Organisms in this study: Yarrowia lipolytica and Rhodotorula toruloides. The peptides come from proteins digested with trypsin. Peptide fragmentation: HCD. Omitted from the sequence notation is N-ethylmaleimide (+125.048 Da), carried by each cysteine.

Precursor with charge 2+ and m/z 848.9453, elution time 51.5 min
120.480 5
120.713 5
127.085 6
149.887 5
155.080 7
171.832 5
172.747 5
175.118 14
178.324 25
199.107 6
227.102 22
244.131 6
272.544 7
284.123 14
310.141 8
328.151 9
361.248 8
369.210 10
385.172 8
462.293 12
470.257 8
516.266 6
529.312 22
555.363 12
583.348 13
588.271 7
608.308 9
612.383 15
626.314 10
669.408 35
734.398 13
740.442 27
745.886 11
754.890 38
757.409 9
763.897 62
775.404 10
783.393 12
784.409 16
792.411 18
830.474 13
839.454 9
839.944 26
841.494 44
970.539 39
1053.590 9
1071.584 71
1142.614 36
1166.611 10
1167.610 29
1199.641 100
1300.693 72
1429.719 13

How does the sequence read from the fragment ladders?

For precursor m/z 848.9453 and charge 2+: neutral mass 1695.876 Da.

From the C-terminus, the y series, with water plus one proton (19.018) as its origin:
y1 175.118: +156.100 = R
y(n) 555.363: +380.245 = a gap, left open
y(n) 612.383: +57.020 = G
y(n) 669.408: +57.025 = G
y(n) 740.442: +71.034 = A
y(n) 841.494: +101.052 = T
y(n) 970.539: +129.045 = E
y(n) 1071.584: +101.045 = T
y(n) 1142.614: +71.030 = A
y(n) 1199.641: +57.027 = G
y(n) 1300.693: +101.052 = T
y(n) 1429.719: +129.026 = E
MH+ minus the last y ion: 267.16 = a gap, left open

Together the steps give <gap 267.16>ETGATETAGG<gap 380.245>R, with each open stretch written as its mass.

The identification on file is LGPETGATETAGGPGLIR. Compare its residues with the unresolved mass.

267.16: LGP, 267.158 by calculation
380.245: PGLI, 380.242 by calculation
The whole peptide comes to 1695.879 Da, against 1695.876 measured.

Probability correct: 0.99
Ion assignments:
ion	m/z
y1	175.118
y5	555.363
y6	612.383
y7	669.408
y8	740.442
y9	841.494
y10	970.539
y11	1071.584
y12	1142.614
y13	1199.641
y14	1300.693
y15	1429.719
y16^2	763.897
y17^2	792.411
b7	626.314
y16-18^2	754.890
y17-18^2	783.393
b7-18	608.308
precursor-18^2	839.944
int GP	155.080
int PE-28	199.107
int PE	227.102
int GPE	284.123
int PET-18	310.141
int PET	328.151
int GPET	385.172